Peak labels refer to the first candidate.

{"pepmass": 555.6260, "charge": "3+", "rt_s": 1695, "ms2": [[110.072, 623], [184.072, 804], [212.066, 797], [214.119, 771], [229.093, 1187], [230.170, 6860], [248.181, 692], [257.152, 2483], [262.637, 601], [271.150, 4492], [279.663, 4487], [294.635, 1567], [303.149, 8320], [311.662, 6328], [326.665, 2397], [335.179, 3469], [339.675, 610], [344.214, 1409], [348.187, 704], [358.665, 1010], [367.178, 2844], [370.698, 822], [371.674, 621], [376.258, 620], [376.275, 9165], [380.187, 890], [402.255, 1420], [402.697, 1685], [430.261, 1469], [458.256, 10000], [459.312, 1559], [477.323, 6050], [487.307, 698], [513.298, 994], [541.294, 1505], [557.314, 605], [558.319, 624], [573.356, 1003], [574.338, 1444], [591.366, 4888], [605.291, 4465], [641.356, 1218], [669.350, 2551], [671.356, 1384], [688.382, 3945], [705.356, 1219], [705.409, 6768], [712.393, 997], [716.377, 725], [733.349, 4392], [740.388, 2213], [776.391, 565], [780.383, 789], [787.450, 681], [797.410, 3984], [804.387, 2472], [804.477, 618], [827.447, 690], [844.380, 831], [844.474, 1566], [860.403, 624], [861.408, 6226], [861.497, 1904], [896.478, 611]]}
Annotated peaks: int VN at 214.119 | int NN at 229.093 | whole tag at 230.170 | b1 at 344.214 | y1 at 376.275 | a2 at 430.261 | b2 at 458.256 | y2-H2O at 459.312 | y2 at 477.323 | b3-CH4SO at 541.294 | y3-H2O at 573.356 | y3-NH3 at 574.338 | y3 at 591.366 | b3 at 605.291 | b4-CH4SO at 669.350 | y4-NH3 at 688.382 | a4 at 705.356 | y4 at 705.409 | b4 at 733.349 | b5-CH4SO at 740.388 | a5 at 776.391 | y5-NH3 at 787.450 | b6-CH4SO at 797.410 | b5 at 804.387 | y5 at 804.477 | b6-NH3 at 844.380 | y6-NH3 at 844.474 | b6 at 861.408 | y6 at 861.497 | b7-CH4SO at 896.478
First choice: [+229.1629]-NNM[+15.9949]QAGVNNTK[+229.1629] (prob. 0.99)
Mass error: -9.3 ppm | Matched intensity: 62% | Bond coverage: 10 of 10 | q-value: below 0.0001 | Source protein: NADH dehydrogenase [ubiquinone] iron-sulfur protein 4, mitochondrial (NDUFS4, A0A9L0RV07) | Position in protein: 85-95 | Protein's organism: Equus caballus | Neutral mass: 1663.856 Da

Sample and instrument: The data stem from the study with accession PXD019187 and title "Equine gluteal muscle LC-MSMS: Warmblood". Source species: Equus caballus. Sample details: strain: Warmblood; material: gluteus medius muscle; mixed groups: myofibrillar myopathy and control horses in one TMT10 set; extract: RIPA buffer protein extract, tryptic peptides. Proteins were digested with trypsin. Instrument of acquisition: Q Exactive HF.